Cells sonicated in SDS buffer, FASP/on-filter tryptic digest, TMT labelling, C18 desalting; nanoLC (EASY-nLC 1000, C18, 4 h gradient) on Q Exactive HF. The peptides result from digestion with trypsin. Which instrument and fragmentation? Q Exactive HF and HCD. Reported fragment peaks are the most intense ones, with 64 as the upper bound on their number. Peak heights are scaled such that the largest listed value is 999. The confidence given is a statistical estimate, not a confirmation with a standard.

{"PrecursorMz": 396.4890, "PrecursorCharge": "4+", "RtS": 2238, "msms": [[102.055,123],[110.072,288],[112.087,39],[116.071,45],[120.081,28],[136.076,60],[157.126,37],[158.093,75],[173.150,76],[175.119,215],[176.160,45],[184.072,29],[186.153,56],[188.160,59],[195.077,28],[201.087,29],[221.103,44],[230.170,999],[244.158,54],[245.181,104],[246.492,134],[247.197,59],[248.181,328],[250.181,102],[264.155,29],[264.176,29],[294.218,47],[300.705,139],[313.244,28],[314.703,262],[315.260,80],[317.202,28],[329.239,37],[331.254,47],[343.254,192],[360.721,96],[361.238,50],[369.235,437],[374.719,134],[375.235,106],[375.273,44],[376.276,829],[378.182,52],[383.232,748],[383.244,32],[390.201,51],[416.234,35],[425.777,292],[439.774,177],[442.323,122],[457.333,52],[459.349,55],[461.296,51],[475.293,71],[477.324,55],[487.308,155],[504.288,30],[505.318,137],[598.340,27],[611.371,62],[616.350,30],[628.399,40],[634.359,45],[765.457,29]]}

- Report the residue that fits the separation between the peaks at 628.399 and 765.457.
  The gap is 137.058, which matches histidine (H), residue mass 137.059.

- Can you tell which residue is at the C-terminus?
  Lysine, K.

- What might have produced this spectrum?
  1. [+229.1629]-IREHLAEEK[+229.1629] (99%)

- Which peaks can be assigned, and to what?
  * 376.276 = y1
* 505.318 = y2
* 634.359 = y3
* 343.254 = b1
* 250.181 = b2(2+)
* 628.399 = b3
* 314.703 = b3(2+)
* 765.457 = b4
* 383.232 = b4(2+)
* 439.774 = b5(2+)
* 475.293 = b6(2+)
* 487.308 = y2-H2O
* 244.158 = y2-H2O(2+)
* 616.350 = y3-H2O
* 611.371 = b3-NH3
* 374.719 = b4-NH3(2+)
* 315.260 = a1
* 201.087 = internal AE
* 102.055 = imm E
* 110.072 = imm H
* 112.087 = imm R-NH3
* 230.170 = intact tag

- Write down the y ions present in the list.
  y1, y2 and y3.

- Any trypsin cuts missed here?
  1 in total, after R2.

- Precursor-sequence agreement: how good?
  Referenced to the computed m/z of 396.4884, the error is +1.6 ppm.